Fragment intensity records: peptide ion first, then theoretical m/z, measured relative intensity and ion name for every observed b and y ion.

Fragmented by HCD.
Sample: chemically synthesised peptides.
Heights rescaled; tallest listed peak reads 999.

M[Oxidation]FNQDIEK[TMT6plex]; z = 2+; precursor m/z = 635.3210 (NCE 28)
295.111 : 460 <b_2>
376.276 : 500 <y_1>
409.154 : 230 <b_3>
431.248 : 20 <y_5^2>
488.269 : 100 <y_6^2>
505.318 : 999 <y_2>
537.213 : 190 <b_4>
561.803 : 30 <y_7^2>
618.402 : 539 <y_3>
652.240 : 200 <b_5>
733.429 : 589 <y_4>
765.324 : 70 <b_6>
861.488 : 340 <y_5>
894.366 : 20 <b_7>
975.531 : 320 <y_6>
1122.599 : 20 <y_7>

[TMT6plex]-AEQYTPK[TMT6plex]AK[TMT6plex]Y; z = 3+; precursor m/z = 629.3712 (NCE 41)
182.081 : 60 <y_1>
301.207 : 440 <b_1>
430.250 : 769 <b_2>
484.321 : 20 <y_4^2>
532.847 : 609 <y_5^2>
539.339 : 340 <y_2>
558.308 : 999 <b_3>
583.371 : 220 <y_6^2>
610.376 : 569 <y_3>
638.869 : 210 <b_7^2>
664.903 : 150 <y_7^2>
674.387 : 100 <b_8^2>
721.372 : 689 <b_4>
728.932 : 110 <y_8^2>
793.453 : 120 <y_9^2>
822.419 : 629 <b_5>
967.634 : 90 <y_4>
1064.687 : 490 <y_5>
1165.734 : 110 <y_6>
1328.798 : 70 <y_7>

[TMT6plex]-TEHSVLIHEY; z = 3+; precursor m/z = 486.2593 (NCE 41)
182.081 : 170 <y_1>
299.163 : 410 <b_3^2>
331.218 : 230 <b_1>
342.679 : 669 <b_4^2>
392.214 : 260 <b_5^2>
448.183 : 170 <y_3>
448.756 : 80 <b_6^2>
460.260 : 999 <b_2>
505.298 : 10 <b_7^2>
561.267 : 20 <y_4>
597.319 : 160 <b_3>
674.351 : 10 <y_5>
684.351 : 220 <b_4>
783.420 : 170 <b_5>
896.504 : 130 <b_6>
1009.588 : 20 <b_7>

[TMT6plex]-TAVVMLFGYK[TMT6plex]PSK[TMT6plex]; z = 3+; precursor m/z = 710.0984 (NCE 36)
331.218 : 210 <b_1>
376.276 : 280 <y_1>
402.255 : 270 <b_2>
459.313 : 160 <y_4^2>
463.308 : 50 <y_2>
501.323 : 350 <b_3>
540.845 : 130 <y_5^2>
560.361 : 999 <y_3>
569.355 : 200 <y_6^2>
600.392 : 420 <b_4>
642.889 : 190 <y_7^2>
699.431 : 130 <y_8^2>
731.432 : 380 <b_5>
764.952 : 240 <y_9^2>
784.967 : 450 <b_10^2>
814.486 : 210 <y_10^2>
844.516 : 310 <b_6>
864.020 : 140 <y_11^2>
877.010 : 40 <b_12^2>
899.539 : 170 <y_12^2>
917.618 : 140 <y_4>
991.585 : 130 <b_7>
1048.606 : 120 <b_8>
1080.682 : 60 <y_5>
1137.703 : 180 <y_6>
1211.670 : 50 <b_9>
1284.772 : 160 <y_7>
1397.856 : 40 <y_8>
1528.896 : 60 <y_9>
1627.965 : 30 <y_10>

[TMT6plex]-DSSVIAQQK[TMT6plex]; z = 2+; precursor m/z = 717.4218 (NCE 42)
345.197 : 519 <b_1>
376.276 : 689 <y_1>
432.229 : 200 <b_2>
504.334 : 320 <y_2>
519.261 : 789 <b_3>
618.330 : 999 <b_4>
632.393 : 200 <y_3>
731.414 : 769 <b_5>
802.451 : 350 <b_6>
816.514 : 250 <y_5>
930.509 : 240 <b_7>

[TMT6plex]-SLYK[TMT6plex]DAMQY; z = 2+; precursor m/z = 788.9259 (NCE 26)
310.140 : 40 <y_2>
317.202 : 60 <b_1>
430.286 : 70 <b_2>
441.180 : 20 <y_3>
475.807 : 70 <b_4^2>
533.321 : 829 <b_5^2>
568.839 : 190 <b_6^2>
593.350 : 40 <b_3>
634.360 : 420 <b_7^2>
698.389 : 999 <b_8^2>
950.608 : 20 <b_4>
984.502 : 80 <y_6>
1065.635 : 60 <b_5>
1136.672 : 60 <b_6>
1147.566 : 100 <y_7>
1260.650 : 90 <y_8>
1267.712 : 110 <b_7>

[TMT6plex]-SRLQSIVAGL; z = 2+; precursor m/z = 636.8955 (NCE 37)
132.102 : 180 <y_1>
189.123 : 310 <y_2>
260.160 : 110 <y_3>
401.243 : 320 <b_5^2>
457.785 : 679 <b_6^2>
473.303 : 30 <b_2>
507.319 : 999 <b_7^2>
542.837 : 599 <b_8^2>
571.348 : 340 <b_9^2>
586.387 : 20 <b_3>
714.446 : 20 <b_4>
800.488 : 10 <y_8>
801.478 : 100 <b_5>
914.562 : 190 <b_6>
1013.630 : 120 <b_7>
1084.668 : 40 <b_8>
1141.689 : 40 <b_9>

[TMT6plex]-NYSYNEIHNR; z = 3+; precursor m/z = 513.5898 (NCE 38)
175.119 : 240 <y_1>
213.614 : 380 <y_3^2>
270.156 : 110 <y_4^2>
289.162 : 350 <y_2>
334.677 : 20 <y_5^2>
344.213 : 350 <b_1>
391.699 : 40 <y_6^2>
426.221 : 999 <y_3>
473.230 : 10 <y_7^2>
507.276 : 549 <b_2>
539.305 : 400 <y_4>
594.308 : 809 <b_3>
668.347 : 200 <y_5>
757.372 : 220 <b_4>
782.390 : 210 <y_6>
871.415 : 170 <b_5>
945.454 : 40 <y_7>
1000.457 : 130 <b_6>
1113.541 : 10 <b_7>

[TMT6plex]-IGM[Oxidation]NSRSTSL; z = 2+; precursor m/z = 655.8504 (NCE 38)
132.102 : 130 <y_1>
219.134 : 608 <y_2>
320.182 : 87 <y_3>
343.254 : 999 <b_1>
400.276 : 261 <b_2>
452.747 : 217 <b_6^2>
496.263 : 43 <b_7^2>
546.787 : 87 <b_8^2>
547.311 : 174 <b_3>
563.315 : 174 <y_5>
590.303 : 174 <b_9^2>
650.347 : 130 <y_6>
661.354 : 130 <b_4>
748.386 : 87 <b_5>
764.390 : 304 <y_7>
968.447 : 174 <y_9>
1092.567 : 565 <b_8>

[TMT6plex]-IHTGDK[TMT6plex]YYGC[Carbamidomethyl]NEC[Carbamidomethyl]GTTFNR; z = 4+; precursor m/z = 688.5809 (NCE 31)
175.119 : 80 <y_1>
240.660 : 50 <b_2^2>
269.143 : 20 <y_4^2>
289.162 : 90 <y_2>
291.184 : 40 <b_3^2>
319.695 : 20 <b_4^2>
343.254 : 90 <b_1>
370.894 : 140 <b_6^3>
377.208 : 90 <b_5^2>
425.248 : 280 <b_7^3>
428.193 : 80 <y_7^2>
436.230 : 210 <y_3>
479.603 : 150 <b_8^3>
480.313 : 140 <b_2>
498.610 : 190 <b_9^3>
537.278 : 400 <y_4>
549.735 : 10 <y_9^2>
551.953 : 170 <b_10^3>
555.837 : 180 <b_6^2>
581.361 : 20 <b_3>
589.968 : 360 <b_11^3>
632.982 : 649 <b_12^3>
637.369 : 400 <b_7^2>
638.326 : 230 <y_5>
686.326 : 80 <b_13^3>
695.347 : 999 <y_6>
718.901 : 410 <b_8^2>
747.411 : 370 <b_9^2>
753.409 : 100 <b_5>
827.427 : 270 <b_10^2>
855.378 : 809 <y_7>
884.448 : 330 <b_11^2>
948.969 : 370 <b_12^2>
984.420 : 180 <y_8>
1028.985 : 30 <b_13^2>
1057.495 : 40 <b_14^2>
1085.978 : 20 <y_16^2>
1098.463 : 110 <y_9>
1136.502 : 10 <y_17^2>
1315.515 : 70 <y_11>
1478.579 : 10 <y_12>

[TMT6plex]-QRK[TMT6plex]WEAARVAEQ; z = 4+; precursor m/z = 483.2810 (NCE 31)
147.076 : 999 <y_1>
257.669 : 235 <b_2^2>
291.201 : 235 <b_3^3>
353.227 : 118 <b_4^3>
396.241 : 940 <b_5^3>
419.920 : 176 <b_6^3>
443.599 : 59 <b_7^3>
495.633 : 118 <b_8^3>
552.335 : 59 <b_10^3>
595.349 : 646 <b_11^3>
602.326 : 176 <y_5>
673.363 : 118 <y_6>
744.400 : 235 <y_7>
1059.522 : 59 <y_9>

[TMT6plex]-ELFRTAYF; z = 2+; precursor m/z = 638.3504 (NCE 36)
166.086 : 356 <y_1>
329.150 : 588 <y_2>
359.213 : 643 <b_1>
388.237 : 506 <b_4^2>
438.761 : 260 <b_5^2>
472.297 : 917 <b_2>
474.279 : 465 <b_6^2>
555.811 : 616 <b_7^2>
619.365 : 698 <b_3>
657.336 : 205 <y_5>
775.466 : 55 <b_4>
804.404 : 301 <y_6>
917.488 : 999 <y_7>
947.551 : 137 <b_6>
1110.615 : 55 <b_7>